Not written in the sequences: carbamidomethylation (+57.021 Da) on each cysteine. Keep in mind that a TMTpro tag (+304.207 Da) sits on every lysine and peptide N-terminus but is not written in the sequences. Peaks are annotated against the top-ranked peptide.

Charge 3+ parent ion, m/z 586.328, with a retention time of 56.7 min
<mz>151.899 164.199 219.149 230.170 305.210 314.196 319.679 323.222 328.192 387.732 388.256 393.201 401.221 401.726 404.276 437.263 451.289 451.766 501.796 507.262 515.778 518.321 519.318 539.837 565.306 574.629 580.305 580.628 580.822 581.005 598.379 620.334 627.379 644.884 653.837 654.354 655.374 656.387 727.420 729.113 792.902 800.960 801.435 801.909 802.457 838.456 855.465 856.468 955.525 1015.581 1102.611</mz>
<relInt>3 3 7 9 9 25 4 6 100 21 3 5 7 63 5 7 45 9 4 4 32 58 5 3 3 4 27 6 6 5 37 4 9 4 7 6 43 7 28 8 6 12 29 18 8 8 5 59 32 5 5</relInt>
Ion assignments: 598.379: y2 +FK; 727.420: y3 +E; 856.468: y4 +E; 955.525: y5 +V; 1102.611: y6 +F; 620.334: y7^2+ +H; 404.276: b1 +V; 518.321: b2 +N; 655.374: b3 +H; 328.192: b3^2+; 802.457: b4 +F; 401.726: b4^2+; 515.778: b6^2+ +VE; 580.305: b7^2+ +E; 653.837: b8^2+ +F; 838.456: y4-H2O; 319.679: b3-NH3^2+; 507.262: b6-NH3^2+; 627.379: a3; 305.210: cleaved tag
Assignment: VNHFVEEFK
Conf.: 99%
Formula: C70[13C]14H127N15[15N]4O21
Explained intensity: 65%
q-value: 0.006
Order not fixed by the main ion series: none

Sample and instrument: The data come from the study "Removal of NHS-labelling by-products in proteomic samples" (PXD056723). The study's record names Homo sapiens and Bos taurus. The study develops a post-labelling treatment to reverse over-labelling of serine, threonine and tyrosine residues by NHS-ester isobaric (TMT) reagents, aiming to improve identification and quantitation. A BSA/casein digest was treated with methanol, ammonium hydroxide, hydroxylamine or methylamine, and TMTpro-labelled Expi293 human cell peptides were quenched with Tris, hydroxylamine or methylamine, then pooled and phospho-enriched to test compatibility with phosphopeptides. The sample: strain: Expi293; material: cell line tryptic peptides; treatment: Tris quench. Proteins were digested with trypsin. Instrument and fragmentation method: Orbitrap Ascend, HCD.